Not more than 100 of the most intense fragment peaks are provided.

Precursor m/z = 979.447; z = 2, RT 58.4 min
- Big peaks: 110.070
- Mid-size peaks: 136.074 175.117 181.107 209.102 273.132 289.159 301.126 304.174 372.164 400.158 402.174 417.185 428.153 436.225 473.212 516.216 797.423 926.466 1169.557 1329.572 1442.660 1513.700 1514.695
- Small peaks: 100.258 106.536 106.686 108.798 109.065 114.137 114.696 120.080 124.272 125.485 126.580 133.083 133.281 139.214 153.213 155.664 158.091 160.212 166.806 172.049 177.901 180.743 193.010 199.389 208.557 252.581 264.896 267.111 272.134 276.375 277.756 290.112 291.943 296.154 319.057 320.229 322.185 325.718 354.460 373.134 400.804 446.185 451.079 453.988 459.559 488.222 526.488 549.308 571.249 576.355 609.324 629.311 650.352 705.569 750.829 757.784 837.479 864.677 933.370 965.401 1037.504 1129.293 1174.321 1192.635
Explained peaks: 110.070: imm H | 120.080: imm F | 136.074: imm Y | 158.091: y(1)-NH3 | 175.117: y(1) | 181.107: internal-HA-CO | 209.102: internal-HA | 272.134: y(2)-NH3 | 273.132: internal-YH-CO | 289.159: y(2) | 290.112: b(2)-H2O | 301.126: internal-YH | 322.185: internal-HAL | 372.164: internal-YHA | 373.134: internal-NEE | 417.185: a(3) | 436.225: y(3) | 488.222: a(4) | 516.216: b(4) | 549.308: y(4) | 650.352: y(5) | 797.423: y(6) | 926.466: y(7) | 1037.504: y(8)-H2O | 1169.557: y(9) | 1329.572: y(10) | 1442.660: y(11) | 1513.700: y(12) | 1514.695: y(12)+i
Proposed sequence: (+43.01)-TYHALC(+57.02)NEEFTIFNR (prob. 99%)
Modifications: carbamylation on the N-terminus and carbamidomethylation on C6; Backbone bonds with an ion: 11 of 14; Species: Homo sapiens; Precursor neutral mass: 1956.879 Da; Order not shown by the fragments: T1-H3, N7-E8

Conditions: Sample organism: Homo sapiens. Sample details: clinical group: histologically normal; time: adult; material: CD4+ T cells; extract: basic reversed-phase peptide fractionation; method: basic reversed-phase fractionation, LTQ Orbitrap Velos; fraction: 24. Protein digestion was performed with trypsin. The peptide ions were fragmented by HCD.